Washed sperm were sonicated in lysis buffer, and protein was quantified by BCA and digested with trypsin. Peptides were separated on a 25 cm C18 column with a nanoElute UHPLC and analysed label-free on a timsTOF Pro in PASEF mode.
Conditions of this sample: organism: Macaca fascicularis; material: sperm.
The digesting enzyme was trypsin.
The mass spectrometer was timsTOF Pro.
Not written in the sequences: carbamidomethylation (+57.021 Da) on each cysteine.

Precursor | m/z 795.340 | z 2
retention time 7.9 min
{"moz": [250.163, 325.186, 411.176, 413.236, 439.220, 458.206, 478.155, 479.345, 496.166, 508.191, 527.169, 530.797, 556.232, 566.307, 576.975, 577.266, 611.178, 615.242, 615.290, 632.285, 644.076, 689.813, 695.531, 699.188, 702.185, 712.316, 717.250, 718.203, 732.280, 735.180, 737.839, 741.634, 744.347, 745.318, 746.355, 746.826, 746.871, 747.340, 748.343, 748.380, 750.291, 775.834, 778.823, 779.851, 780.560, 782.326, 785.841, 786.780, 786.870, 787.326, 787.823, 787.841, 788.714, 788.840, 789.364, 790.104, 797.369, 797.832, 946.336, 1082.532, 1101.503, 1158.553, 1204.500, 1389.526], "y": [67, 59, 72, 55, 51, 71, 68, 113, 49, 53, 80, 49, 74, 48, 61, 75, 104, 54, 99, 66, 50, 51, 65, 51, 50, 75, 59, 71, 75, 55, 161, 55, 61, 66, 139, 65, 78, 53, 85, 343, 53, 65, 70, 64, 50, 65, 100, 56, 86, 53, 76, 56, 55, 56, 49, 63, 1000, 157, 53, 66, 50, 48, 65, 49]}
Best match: unidentified